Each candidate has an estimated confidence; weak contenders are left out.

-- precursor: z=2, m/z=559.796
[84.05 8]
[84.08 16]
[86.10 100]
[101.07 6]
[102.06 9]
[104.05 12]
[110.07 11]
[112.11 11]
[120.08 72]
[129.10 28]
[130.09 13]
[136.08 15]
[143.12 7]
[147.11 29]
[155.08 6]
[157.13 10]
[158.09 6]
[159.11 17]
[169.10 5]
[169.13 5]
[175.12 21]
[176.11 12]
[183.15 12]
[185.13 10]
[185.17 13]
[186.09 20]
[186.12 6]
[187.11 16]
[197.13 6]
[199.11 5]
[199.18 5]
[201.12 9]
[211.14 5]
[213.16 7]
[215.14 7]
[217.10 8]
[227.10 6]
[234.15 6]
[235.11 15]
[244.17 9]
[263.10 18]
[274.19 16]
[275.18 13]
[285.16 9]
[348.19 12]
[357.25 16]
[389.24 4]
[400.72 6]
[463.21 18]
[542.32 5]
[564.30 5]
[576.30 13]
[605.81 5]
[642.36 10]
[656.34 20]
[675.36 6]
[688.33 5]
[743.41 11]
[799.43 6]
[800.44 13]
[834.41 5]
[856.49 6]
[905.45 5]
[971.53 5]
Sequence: FDLTNGNPIK
Probability: 99%
Modified residues: none
Formula: C50H79N13O16
Calculated monoisotopic mass: 1117.5768 Da
Bond coverage: 6 of 9
From protein: Protein patched homolog 3 (ptc-3, H2L0G5)
Taxon: Caenorhabditis elegans
Measured neutral mass: 1117.577 Da
Residues whose order the peaks leave open: N5-N7, P8-I9
Interpreted peaks: Imm-K-NH3 84.08, Imm-L/I 86.10, Imm-F 120.08, y1-H2O 129.10, y1-NH3 130.09, y1 147.11, a2 235.11, b2 263.10, a3 348.19, y3 357.25, y6 642.36, y7 743.41, y8 856.49, y9 971.53

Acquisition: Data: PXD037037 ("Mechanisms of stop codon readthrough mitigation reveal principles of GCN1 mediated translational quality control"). Species in the dataset: Caenorhabditis elegans and Homo sapiens. Protein digestion was performed with trypsin. Peptides were fragmented with HCD and the spectra were recorded on Q Exactive HF.